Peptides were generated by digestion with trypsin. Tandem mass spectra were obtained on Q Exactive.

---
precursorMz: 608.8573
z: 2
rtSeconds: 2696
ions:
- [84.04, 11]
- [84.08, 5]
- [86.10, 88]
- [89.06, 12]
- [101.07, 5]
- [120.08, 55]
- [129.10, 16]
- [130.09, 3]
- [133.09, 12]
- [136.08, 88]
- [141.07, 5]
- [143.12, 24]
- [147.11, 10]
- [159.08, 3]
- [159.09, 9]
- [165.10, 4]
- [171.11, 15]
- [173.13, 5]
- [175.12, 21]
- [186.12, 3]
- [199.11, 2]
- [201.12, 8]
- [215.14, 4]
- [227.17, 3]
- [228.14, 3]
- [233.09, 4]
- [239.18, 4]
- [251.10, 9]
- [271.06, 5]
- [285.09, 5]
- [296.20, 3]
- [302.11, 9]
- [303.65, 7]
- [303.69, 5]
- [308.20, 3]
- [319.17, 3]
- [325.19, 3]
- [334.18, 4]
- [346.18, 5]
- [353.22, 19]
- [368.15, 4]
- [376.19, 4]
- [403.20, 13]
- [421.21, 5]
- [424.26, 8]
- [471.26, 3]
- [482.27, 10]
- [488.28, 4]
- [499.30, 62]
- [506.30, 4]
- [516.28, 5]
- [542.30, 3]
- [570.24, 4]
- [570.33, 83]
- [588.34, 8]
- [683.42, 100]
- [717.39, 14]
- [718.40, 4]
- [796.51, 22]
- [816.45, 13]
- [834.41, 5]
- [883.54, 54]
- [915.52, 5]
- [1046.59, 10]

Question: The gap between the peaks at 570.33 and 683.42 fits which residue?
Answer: Difference 113.09, in line with leucine or isoleucine (L/I) (residue mass 113.08).

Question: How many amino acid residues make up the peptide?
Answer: It has 11 residues.

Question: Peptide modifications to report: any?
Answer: None.

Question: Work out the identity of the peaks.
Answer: 175.12 -> y1; 499.30 -> y4; 570.33 -> y5; 683.42 -> y6; 796.51 -> y7; 883.54 -> y8; 1046.59 -> y9; 171.11 -> b2; 334.18 -> b3; 421.21 -> b4; 482.27 -> y4-NH3; 403.20 -> b4-H2O; 516.28 -> b5-H2O; 143.12 -> a2; 173.13 -> internal SL-CO; 201.12 -> internal SL; 227.17 -> internal LL; 233.09 -> internal YS-H2O; 251.10 -> internal YS; 325.19 -> internal PVQ; 84.04 -> imm Q-NH3; 86.10 -> imm L/I; 101.07 -> imm Q; 136.08 -> imm Y

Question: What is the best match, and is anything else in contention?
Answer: GLYSLLAPVQR (99%)

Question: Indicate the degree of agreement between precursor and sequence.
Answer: Theoretical m/z 608.8561; mass error +2.0 ppm.

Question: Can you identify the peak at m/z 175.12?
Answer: m/z 175.12 is due to y1, that is, the last residue (R), charge 1+.